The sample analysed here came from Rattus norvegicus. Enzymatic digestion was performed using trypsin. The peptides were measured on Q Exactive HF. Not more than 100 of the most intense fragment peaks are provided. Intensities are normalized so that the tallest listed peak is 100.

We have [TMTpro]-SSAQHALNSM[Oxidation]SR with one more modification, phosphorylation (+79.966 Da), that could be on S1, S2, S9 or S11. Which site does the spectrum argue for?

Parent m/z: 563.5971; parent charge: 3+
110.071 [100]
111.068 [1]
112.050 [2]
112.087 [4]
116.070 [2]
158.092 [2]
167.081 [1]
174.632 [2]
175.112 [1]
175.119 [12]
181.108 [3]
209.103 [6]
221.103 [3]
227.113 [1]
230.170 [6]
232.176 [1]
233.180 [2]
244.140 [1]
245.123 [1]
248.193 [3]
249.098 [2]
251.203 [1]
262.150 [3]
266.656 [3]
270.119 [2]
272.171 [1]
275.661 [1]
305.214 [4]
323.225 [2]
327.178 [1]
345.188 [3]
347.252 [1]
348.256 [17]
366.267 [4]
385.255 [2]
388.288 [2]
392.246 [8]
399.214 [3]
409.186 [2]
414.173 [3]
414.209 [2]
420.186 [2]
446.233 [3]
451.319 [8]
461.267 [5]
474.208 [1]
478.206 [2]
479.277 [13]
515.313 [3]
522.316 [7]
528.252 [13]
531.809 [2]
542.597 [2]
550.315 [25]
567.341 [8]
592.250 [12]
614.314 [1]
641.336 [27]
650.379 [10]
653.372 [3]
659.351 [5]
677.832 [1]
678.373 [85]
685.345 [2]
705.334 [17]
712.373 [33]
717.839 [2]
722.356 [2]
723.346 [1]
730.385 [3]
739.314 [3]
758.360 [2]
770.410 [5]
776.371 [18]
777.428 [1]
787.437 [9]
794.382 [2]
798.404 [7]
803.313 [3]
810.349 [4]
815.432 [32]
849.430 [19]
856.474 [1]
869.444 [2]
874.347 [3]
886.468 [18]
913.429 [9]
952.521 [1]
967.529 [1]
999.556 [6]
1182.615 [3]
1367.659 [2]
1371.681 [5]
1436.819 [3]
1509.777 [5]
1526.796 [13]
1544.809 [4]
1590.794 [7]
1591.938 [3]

S9 accounts for y(2) at 262.150 and y(3) at 409.186, which S11 cannot do. A fit to b(3) at 550.315, b(4) at 678.373 and b(5) at 815.432 is obtained with S9 and not with S2. A fit to b(3) at 550.315, b(4) at 678.373 and b(5) at 815.432 is obtained with S9 and not with S1. The modified residue is S9: [TMTpro]-SSAQHALNS[Phospho]M[Oxidation]SR.

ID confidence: high, 99%
Annotated peaks: y(1) at 175.119, y(2) at 262.150, y(3) at 409.186, y(6) at 803.313, y(7) at 874.347, b(1) at 392.246, b(2) at 479.277, b(3) at 550.315, b(4) at 678.373, b(5) at 815.432, b(6) at 886.468, b(7) at 999.556, y(1)-NH3 at 158.092, y(2)-H2O at 244.140, y(2)-NH3 at 245.123, y(3)-CH4SO at 345.188, y(4)-H3PO4 at 478.206, y(5)-H3PO4 at 592.250, y(6)-H3PO4 at 705.334, y(6)-CH4SO at 739.314, y(7)-H3PO4 at 776.371, y(7)-CH4SO at 810.349, y(8)-H3PO4 at 913.429, b(2)-H2O at 461.267, b(5)-NH3 at 798.404, b(5)-H2O^2 at 399.214, b(6)-NH3 at 869.444, b(9)-H3PO4 at 1182.615, a(3) at 522.316, a(4) at 650.379, a(5) at 787.437, int. HA-CO at 181.108, int. HA at 209.103, imm H at 110.071, imm R-NH3 at 112.087, cleaved tag at 305.214